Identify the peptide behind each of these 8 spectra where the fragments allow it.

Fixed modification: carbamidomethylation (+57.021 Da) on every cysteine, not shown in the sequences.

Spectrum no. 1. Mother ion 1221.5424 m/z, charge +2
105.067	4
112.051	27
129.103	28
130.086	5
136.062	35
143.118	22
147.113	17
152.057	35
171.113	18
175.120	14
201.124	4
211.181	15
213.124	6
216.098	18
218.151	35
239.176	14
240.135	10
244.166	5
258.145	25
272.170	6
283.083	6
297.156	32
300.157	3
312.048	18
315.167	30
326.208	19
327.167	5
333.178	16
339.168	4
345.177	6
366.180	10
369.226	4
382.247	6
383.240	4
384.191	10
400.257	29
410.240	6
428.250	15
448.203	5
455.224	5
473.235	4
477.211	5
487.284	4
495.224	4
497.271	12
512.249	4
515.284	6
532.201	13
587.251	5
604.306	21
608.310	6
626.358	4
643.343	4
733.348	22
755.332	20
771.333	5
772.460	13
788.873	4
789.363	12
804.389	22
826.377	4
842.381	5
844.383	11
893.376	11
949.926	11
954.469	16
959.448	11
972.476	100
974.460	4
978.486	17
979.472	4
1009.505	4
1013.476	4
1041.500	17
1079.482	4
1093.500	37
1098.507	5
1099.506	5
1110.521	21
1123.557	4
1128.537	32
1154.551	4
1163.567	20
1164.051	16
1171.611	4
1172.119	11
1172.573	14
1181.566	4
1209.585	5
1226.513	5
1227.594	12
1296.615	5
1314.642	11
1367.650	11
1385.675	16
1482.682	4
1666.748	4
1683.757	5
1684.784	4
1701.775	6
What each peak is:
| m/z | ion |
|---|---|
| 147.113 | y1+ +K |
| 218.151 | y2+ +A |
| 333.178 | y3+ +D |
| 448.203 | y4+ +D |
| 604.306 | y5+ +R |
| 733.348 | y6+ +E |
| 804.389 | y7+ +A |
| 972.476 | y9+ +PA |
| 1226.513 | y11+ +SS[Phospho] |
| 171.113 | b2+ +GL |
| 258.145 | b3+ +S |
| 315.167 | b4+ +G |
| 428.250 | b5+ +L |
| 515.284 | b6+ +S |
| 643.343 | b7+ +Q |
| 959.448 | b10+ +SND |
| 129.103 | y1-H2O+ |
| 130.086 | y1-NH3+ |
| 201.124 | y2-NH3+ |
| 954.469 | y9-H2O+ |
| 1041.500 | y10-H3PO4+ |
| 1128.537 | y11-H3PO4+ |
| 1227.594 | y12-H3PO4+ |
| 1314.642 | y13-H3PO4+ |
| 1385.675 | y14-H3PO4+ |
| 1701.775 | y17-H3PO4+ |
| 240.135 | b3-H2O+ |
| 297.156 | b4-H2O+ |
| 410.240 | b5-H2O+ |
| 497.271 | b6-H2O+ |
| 1099.506 | b12-H2O+ |
| 143.118 | a2+ |
| 400.257 | a5+ |
| 487.284 | a6+ |
| 216.098 | int. SQ |
| 345.177 | int. SGLS |
Hits:
1) GLSGLSQSNDASVSS[Phospho]PAAERDDAK - 98%

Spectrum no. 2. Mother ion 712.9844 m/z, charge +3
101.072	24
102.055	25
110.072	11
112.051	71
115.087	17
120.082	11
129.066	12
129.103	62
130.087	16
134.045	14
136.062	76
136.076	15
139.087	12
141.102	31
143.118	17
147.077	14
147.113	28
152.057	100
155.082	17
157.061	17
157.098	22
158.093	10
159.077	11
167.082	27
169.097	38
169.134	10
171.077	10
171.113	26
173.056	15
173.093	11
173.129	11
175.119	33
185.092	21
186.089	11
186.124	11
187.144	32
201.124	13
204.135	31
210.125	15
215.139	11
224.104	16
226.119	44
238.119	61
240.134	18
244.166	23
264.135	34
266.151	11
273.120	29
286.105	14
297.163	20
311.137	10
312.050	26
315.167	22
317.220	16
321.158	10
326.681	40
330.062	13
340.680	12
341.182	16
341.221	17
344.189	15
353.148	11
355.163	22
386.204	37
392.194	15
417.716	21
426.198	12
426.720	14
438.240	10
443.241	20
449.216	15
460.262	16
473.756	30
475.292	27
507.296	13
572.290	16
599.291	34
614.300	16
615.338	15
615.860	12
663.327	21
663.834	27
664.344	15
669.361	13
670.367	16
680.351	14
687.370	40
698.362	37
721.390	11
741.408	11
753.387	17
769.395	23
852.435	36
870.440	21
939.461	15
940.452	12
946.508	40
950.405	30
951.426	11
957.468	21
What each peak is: nothing assigned
Hits: none found

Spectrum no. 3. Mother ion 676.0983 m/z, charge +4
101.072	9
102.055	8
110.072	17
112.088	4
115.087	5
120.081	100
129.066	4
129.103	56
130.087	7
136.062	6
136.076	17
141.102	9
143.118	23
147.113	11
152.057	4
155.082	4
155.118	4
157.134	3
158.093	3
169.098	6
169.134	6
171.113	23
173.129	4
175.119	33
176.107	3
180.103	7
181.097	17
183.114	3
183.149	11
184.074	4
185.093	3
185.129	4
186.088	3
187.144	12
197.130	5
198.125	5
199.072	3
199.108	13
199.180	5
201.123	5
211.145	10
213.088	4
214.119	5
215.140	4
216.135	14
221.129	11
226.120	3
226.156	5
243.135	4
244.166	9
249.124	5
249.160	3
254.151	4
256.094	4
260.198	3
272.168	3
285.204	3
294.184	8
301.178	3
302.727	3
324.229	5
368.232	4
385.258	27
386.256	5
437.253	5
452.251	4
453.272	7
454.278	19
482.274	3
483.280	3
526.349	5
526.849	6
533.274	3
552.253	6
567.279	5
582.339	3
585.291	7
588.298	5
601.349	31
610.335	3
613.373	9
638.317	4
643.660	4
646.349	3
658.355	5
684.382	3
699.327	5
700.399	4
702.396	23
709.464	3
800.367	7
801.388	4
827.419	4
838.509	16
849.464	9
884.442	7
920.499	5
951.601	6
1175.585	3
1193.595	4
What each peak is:
| m/z | ion |
|---|---|
| 175.119 | y1+ +R |
| 385.258 | y3+ +PI |
| 552.253 | y4+ +S[Phospho] |
| 699.327 | y5+ +F |
| 800.367 | y6+ +T |
| 171.113 | b2+ +GL |
| 709.464 | b7+ |
| 838.509 | b8+ +E |
| 951.601 | b9+ +L |
| 158.093 | y1-NH3+ |
| 454.278 | y4-H3PO4+ |
| 601.349 | y5-H3PO4+ |
| 301.178 | y5-H3PO4++ |
| 702.396 | y6-H3PO4+ |
| 849.464 | y7-H3PO4+ |
| 920.499 | y8-H3PO4+ |
| 1193.595 | y11-H3PO4+ |
| 368.232 | b4-H2O+ |
| 143.118 | a2+ |
| 173.129 | int. LS-CO |
| 181.097 | int. PT-H2O |
| 183.114 | int. LS-H2O |
| 183.149 | int. PL-CO |
| 187.144 | int. TL-CO |
| 197.130 | int. TL-H2O |
| 198.125 | int. SK-H2O |
| 199.108 | int. PT |
| 201.123 | int. LS |
| 211.145 | int. PL |
| 215.140 | int. TL |
| 216.135 | int. SK |
| 221.129 | int. FT-CO |
| 226.156 | int. KP |
| 243.135 | int. LE |
| 249.124 | int. FT |
| 324.229 | int. PLL |
| 453.272 | int. PLLE |
| 585.291 | int. PTLGTD |
| 102.055 | imm. E |
| 112.088 | imm. R-NH3 |
| 120.081 | imm. F |
| 386.256 | y3+ iso1 |
Hits:
1) GLSKPLLELM[Oxidation]PTLGTDAFTFS[Phospho]PIR selected as M+1 - 99%

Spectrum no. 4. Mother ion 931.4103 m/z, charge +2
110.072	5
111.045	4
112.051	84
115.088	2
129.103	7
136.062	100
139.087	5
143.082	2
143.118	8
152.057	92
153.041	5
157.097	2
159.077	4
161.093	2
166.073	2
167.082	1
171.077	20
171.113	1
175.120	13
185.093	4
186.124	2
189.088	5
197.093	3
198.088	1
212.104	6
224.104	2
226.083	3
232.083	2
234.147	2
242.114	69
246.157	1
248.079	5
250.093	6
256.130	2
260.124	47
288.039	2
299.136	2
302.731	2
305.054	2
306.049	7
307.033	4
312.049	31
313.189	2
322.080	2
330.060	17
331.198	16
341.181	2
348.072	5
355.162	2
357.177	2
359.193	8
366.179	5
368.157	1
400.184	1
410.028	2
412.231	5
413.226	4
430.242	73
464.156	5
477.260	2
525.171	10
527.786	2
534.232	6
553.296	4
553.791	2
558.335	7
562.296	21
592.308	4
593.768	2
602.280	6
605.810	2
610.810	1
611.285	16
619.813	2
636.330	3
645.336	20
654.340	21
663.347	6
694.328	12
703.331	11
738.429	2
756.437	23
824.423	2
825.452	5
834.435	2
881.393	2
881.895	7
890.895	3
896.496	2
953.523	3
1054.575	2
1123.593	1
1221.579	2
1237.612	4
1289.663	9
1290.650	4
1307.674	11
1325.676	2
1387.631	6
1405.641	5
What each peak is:
| m/z | ion |
|---|---|
| 175.120 | y1+ +R |
| 246.157 | y2+ +A |
| 430.242 | y4+ +PS |
| 558.335 | y5+ +K |
| 756.437 | y7+ +PT |
| 189.088 | b2+ +TS |
| 260.124 | b3+ +A |
| 359.193 | b4+ +V |
| 412.231 | y4-H2O+ |
| 738.429 | y7-H2O+ |
| 825.452 | y8-H3PO4+ |
| 896.496 | y9-H3PO4+ |
| 953.523 | y10-H3PO4+ |
| 477.260 | y10-H3PO4++ |
| 1054.575 | y11-H3PO4+ |
| 527.786 | y11-H3PO4++ |
| 611.285 | y12-H3PO4++ |
| 1405.641 | y14-H3PO4+ |
| 703.331 | y14-H3PO4++ |
| 171.077 | b2-H2O+ |
| 242.114 | b3-H2O+ |
| 341.181 | b4-H2O+ |
| 161.093 | a2+ |
| 331.198 | a4+ |
| 256.130 | int. PSA |
| 313.189 | int. KPS |
Hits:
1) TSAVPSS[Phospho]TGAS[Phospho]PTKPSAR - 85%
2) TSAVPS[Phospho]STGAS[Phospho]PTKPSAR - 10%
The fragments leave the site open.

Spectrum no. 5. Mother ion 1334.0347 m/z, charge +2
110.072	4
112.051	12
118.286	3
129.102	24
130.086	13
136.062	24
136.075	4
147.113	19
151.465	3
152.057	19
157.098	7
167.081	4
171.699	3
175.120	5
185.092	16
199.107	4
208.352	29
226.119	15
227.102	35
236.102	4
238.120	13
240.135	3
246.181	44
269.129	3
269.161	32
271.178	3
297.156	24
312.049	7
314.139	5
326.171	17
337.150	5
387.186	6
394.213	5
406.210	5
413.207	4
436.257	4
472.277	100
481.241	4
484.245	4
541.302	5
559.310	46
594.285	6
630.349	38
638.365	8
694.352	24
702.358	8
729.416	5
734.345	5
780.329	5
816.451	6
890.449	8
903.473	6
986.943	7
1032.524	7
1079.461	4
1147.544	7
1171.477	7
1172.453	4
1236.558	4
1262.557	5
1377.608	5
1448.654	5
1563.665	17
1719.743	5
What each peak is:
| m/z | ion |
|---|---|
| 147.113 | y1+ +K |
| 246.181 | y2+ +V |
| 472.277 | y4+ +PE |
| 559.310 | y5+ +S |
| 630.349 | y6+ +A |
| 729.416 | y7+ +V |
| 816.451 | y8+ +S |
| 903.473 | y9+ +S |
| 1032.524 | y10+ +E |
| 1147.544 | y11+ +D |
| 1262.557 | y12+ +D |
| 1377.608 | y13+ +D |
| 1448.654 | y14+ +A |
| 1563.665 | y15+ +D |
| 1719.743 | y17+ +GV |
| 157.098 | b2+ +GV |
| 130.086 | y1-NH3+ |
| 541.302 | y5-H2O+ |
| 1079.461 | y21-H2O++ |
| 226.119 | b3-H3PO4+ |
| 297.156 | b4-H3PO4+ |
| 394.213 | b5-H3PO4+ |
| 481.241 | b6-H3PO4+ |
| 129.102 | a2+ |
| 167.081 | int. PS-H2O |
| 185.092 | int. PS |
| 199.107 | int. PE-CO |
| 227.102 | int. PE |
| 314.139 | int. SPE |
| 326.171 | int. PEV |
| 413.207 | int. SPEV |
Hits:
1) GVS[Phospho]APSS[Phospho]TTGVDADDDESSVASPEVK - 35%
2) GVS[Phospho]APSST[Phospho]TGVDADDDESSVASPEVK - 20%
3) GVS[Phospho]APSSTT[Phospho]GVDADDDESSVASPEVK - 15%
The fragments leave the site open.

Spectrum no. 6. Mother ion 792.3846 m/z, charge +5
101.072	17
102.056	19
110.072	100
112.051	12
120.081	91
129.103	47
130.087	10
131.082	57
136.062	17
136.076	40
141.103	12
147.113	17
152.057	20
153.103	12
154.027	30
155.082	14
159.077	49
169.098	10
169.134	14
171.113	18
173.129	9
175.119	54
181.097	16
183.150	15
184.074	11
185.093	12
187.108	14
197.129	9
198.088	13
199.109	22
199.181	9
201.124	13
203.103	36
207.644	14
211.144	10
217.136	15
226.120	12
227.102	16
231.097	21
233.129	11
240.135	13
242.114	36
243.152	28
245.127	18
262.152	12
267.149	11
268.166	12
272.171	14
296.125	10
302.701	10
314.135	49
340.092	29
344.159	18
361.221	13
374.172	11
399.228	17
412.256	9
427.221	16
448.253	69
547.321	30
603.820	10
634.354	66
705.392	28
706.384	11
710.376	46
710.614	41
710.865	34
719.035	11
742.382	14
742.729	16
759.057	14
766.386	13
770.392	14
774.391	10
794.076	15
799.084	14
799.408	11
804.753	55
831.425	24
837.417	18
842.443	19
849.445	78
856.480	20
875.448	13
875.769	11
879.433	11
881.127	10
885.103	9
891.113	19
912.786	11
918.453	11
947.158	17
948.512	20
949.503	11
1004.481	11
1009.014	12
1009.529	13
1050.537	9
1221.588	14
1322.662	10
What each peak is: nothing assigned
Hits: unassigned

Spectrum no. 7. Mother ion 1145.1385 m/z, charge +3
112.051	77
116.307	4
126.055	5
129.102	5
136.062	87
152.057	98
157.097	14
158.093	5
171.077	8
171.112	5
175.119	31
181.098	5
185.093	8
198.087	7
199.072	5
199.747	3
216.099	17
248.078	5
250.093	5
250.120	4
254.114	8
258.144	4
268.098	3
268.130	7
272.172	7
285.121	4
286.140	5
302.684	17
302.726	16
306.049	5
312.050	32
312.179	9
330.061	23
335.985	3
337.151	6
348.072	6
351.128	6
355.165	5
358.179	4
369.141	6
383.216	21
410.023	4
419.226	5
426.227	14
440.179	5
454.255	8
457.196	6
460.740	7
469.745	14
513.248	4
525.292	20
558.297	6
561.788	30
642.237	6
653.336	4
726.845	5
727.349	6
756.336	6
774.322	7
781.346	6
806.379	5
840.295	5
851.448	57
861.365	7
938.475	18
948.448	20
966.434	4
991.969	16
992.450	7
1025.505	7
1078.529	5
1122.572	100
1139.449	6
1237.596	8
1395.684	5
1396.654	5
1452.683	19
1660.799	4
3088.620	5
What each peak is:
| m/z | ion |
|---|---|
| 175.119 | y1+ +R |
| 312.179 | y2+ +H |
| 383.216 | y3+ +A |
| 454.255 | y4+ +A |
| 525.292 | y5+ +A |
| 653.336 | y6+ +Q |
| 851.448 | y8+ +PT |
| 426.227 | y8++ |
| 938.475 | y9+ +S |
| 469.745 | y9++ |
| 1025.505 | y10+ +S |
| 1122.572 | y11+ +P |
| 561.788 | y11++ |
| 1237.596 | y12+ +D |
| 1395.684 | y14+ +GT |
| 1452.683 | y15+ +G |
| 726.845 | y15++ |
| 948.448 | y20++ |
| 991.969 | y21++ +S |
| 216.099 | b2+ +QS |
| 158.093 | y1-NH3+ |
| 460.740 | y9-H2O++ |
| 198.087 | b2-H2O+ |
| 199.072 | b2-NH3+ |
| 285.121 | b3-H3PO4+ |
| 457.196 | b5-H3PO4+ |
| 1139.449 | parent-NH3+++ |
| 157.097 | int. SP-CO |
| 171.112 | int. AV |
| 185.093 | int. SP |
| 258.144 | int. AVS |
| 268.130 | int. SPT-H2O |
| 286.140 | int. SPT |
| 727.349 | y15++ iso1 |
Hits:
1) QSS[Phospho]TASDES[Phospho]VEAVSPTSSAGGTDPSSPTQAAAHR - 30%
2) QSST[Phospho]ASDES[Phospho]VEAVSPTSSAGGTDPSSPTQAAAHR - 15%
3) QSS[Phospho]TAS[Phospho]DESVEAVSPTSSAGGTDPSSPTQAAAHR - 15%
4) QSSTAS[Phospho]DES[Phospho]VEAVSPTSSAGGTDPSSPTQAAAHR - 10%
The fragments leave the site open.

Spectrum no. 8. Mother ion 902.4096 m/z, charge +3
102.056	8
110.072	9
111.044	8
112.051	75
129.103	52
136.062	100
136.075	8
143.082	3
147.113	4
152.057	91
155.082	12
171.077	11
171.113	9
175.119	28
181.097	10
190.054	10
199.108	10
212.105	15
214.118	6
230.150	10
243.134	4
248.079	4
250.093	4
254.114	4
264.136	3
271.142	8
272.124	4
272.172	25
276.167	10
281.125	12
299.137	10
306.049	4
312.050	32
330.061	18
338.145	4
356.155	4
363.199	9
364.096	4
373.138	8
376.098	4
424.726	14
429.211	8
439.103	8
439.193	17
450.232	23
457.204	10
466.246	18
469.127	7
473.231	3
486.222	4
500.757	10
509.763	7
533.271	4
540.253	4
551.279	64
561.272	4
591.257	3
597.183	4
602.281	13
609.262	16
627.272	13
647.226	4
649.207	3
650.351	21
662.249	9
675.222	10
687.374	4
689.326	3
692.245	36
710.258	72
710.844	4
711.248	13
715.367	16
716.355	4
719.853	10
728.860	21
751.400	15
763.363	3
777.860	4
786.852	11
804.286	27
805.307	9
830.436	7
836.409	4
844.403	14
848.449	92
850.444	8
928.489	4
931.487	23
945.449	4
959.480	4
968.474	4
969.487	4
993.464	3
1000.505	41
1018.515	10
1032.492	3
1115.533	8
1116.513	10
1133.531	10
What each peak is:
| m/z | ion |
|---|---|
| 175.119 | y1+ +R |
| 276.167 | y2+ +T |
| 363.199 | y3+ +S |
| 450.232 | y4+ +S |
| 551.279 | y5+ +T |
| 650.351 | y6+ +V |
| 751.400 | y7+ +T |
| 848.449 | y8+ +P |
| 424.726 | y8++ |
| 1116.513 | y10+ +ST[Phospho] |
| 609.262 | y11++ +T |
| 786.852 | y16++ |
| 230.150 | b2+ +TK |
| 473.231 | b5+ +DGA |
| 602.281 | b6+ +E |
| 715.367 | b7+ +I |
| 844.403 | b8+ +E |
| 945.449 | b9+ +T |
| 1032.492 | b10+ +S |
| 1133.531 | b11+ +T |
| 533.271 | y5-H2O+ |
| 830.436 | y8-H2O+ |
| 931.487 | y9-H3PO4+ |
| 466.246 | y9-H3PO4++ |
| 1018.515 | y10-H3PO4+ |
| 509.763 | y10-H3PO4++ |
| 689.326 | y15-H3PO4++ |
| 777.860 | y16-H2O++ |
| 1115.533 | b11-H2O+ |
| 687.374 | a7+ |
| 212.105 | int. PGG |
| 299.137 | int. PGGS |
| 356.155 | int. PGGSG |
| 373.138 | int. DGAE |
| 457.204 | int. PGGSGT |
| 102.056 | imm. E |
Hits:
1) TKDGAEIETSTPGGSGTST[Phospho]PTVTSSTR - 95%

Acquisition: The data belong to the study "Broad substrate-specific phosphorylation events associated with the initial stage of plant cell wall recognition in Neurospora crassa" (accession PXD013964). The sample comes from Neurospora crassa. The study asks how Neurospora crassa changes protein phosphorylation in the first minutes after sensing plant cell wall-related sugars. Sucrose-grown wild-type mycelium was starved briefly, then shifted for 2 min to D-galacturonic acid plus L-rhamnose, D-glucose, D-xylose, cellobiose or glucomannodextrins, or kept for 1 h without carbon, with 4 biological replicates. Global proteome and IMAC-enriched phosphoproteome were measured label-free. The spectra were recorded on Q Exactive.